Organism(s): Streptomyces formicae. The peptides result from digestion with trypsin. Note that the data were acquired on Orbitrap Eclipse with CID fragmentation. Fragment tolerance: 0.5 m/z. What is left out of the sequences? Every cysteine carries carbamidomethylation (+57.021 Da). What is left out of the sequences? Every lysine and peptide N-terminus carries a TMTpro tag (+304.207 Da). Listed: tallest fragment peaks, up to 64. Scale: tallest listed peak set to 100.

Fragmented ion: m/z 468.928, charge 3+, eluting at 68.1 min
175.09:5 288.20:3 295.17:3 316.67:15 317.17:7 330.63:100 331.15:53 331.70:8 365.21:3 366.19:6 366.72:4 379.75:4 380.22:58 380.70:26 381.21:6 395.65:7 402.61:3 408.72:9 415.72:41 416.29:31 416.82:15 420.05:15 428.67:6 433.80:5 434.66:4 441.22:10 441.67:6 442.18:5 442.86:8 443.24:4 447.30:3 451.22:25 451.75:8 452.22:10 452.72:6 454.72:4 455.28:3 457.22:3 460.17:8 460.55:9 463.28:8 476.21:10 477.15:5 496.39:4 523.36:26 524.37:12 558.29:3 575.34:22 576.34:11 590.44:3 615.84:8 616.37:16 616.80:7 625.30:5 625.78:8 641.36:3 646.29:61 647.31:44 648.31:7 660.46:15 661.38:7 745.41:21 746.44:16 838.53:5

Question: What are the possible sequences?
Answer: FAHVAVWDR, firm, 99%

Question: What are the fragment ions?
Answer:
175.09  y1
476.21  y3
575.34  y4
288.20  y4(2+)
646.29  y5
745.41  y6
523.36  b2
660.46  b3
330.63  b3(2+)
380.22  b4(2+)
415.72  b5(2+)
615.84  b8(2+)
576.34  y4 M+1
661.38  b3 M+1